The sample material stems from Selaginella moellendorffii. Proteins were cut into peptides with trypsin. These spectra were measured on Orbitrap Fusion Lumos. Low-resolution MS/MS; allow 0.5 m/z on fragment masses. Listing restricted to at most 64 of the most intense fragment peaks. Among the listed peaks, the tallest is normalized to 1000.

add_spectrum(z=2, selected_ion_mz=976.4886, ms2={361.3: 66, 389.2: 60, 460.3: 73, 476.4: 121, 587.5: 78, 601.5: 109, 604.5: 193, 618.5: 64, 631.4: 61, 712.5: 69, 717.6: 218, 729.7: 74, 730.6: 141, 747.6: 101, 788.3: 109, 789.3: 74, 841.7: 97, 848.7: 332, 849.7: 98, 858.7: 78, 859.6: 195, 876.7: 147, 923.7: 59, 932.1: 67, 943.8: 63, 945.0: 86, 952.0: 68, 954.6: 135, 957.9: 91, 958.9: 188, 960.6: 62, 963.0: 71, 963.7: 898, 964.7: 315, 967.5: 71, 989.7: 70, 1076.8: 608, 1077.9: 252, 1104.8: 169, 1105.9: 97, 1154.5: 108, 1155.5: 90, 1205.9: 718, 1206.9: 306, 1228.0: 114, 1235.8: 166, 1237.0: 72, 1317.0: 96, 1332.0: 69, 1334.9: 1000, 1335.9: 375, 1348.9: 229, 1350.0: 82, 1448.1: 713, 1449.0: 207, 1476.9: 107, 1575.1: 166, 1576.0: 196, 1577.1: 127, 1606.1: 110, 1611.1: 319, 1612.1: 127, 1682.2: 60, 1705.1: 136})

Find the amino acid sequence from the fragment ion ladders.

The neutral mass of the precursor (m/z 976.4886, 2+) is 1950.963 Da.

From the C-terminus, the y series, with water plus one proton (19.018) as its origin:
y ion 476.4: +457.4 = an open gap
y ion 604.5: +128.1 = K/Q
y ion 717.6: +113.1 = L/I
y ion 848.7: +131.1 = M
y ion 963.7: +115.0 = D
y ion 1076.8: +113.1 = L/I
y ion 1205.9: +129.1 = E
y ion 1334.9: +129.0 = E
y ion 1448.1: +113.2 = L/I
y ion 1611.1: +163.0 = Y
y ion 1682.2: +71.1 = A
Taking the last y ion from MH+ leaves 269.8 = possibly N + R

Starting from a proton (1.007), the b series reads from the N-terminus:
b ion 618.5: +617.5 = an open gap
b ion 747.6: +129.1 = E
b ion 876.7: +129.1 = E
b ion 989.7: +113.0 = L/I
b ion 1104.8: +115.1 = D
b ion 1235.8: +131.0 = M
b ion 1348.9: +113.1 = L/I
b ion 1476.9: +128.0 = K/Q
b ion 1606.1: +129.2 = E
b ion 1705.1: +99.0 = V
From: last b ion; to: whole peptide (MH+ - H2O); difference: 228.9 = possibly D + N, or K/Q + T

Putting the steps together: [269.8]AYLEELDML(K/Q)EV[228.9]. This is not a full sequence. I and L are not distinguished.

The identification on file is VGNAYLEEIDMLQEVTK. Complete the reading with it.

269.8: VGN, 270.133 by calculation
228.9: TK, 229.143 by calculation
Calculated mass 1950.961 Da; observed 1950.963 Da.

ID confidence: confident, 99%
Ion assignments: 476.4 (y4); 587.5 (y5-NH3); 601.5 (b6-NH3); 604.5 (y5); 618.5 (b6); 717.6 (y6); 729.7 (b7-H2O); 730.6 (b7-NH3); 747.6 (b7); 841.7 (y14(2+)); 848.7 (y7); 849.7 (y7 M+1); 858.7 (b8-H2O); 859.6 (b8-NH3); 876.7 (b8); 963.7 (y8); 964.7 (y8 M+1); 989.7 (b9); 1076.8 (y9); 1077.9 (y9 M+1); 1104.8 (b10); 1105.9 (b10 M+1); 1205.9 (y10); 1206.9 (y10 M+1); 1235.8 (b11); 1237.0 (b11 M+1); 1332.0 (b12-NH3); 1334.9 (y11); 1335.9 (y11 M+1); 1348.9 (b12); 1350.0 (b12 M+1); 1448.1 (y12); 1449.0 (y12 M+1); 1476.9 (b13); 1606.1 (b14); 1611.1 (y13); 1612.1 (y13 M+1); 1682.2 (y14); 1705.1 (b15)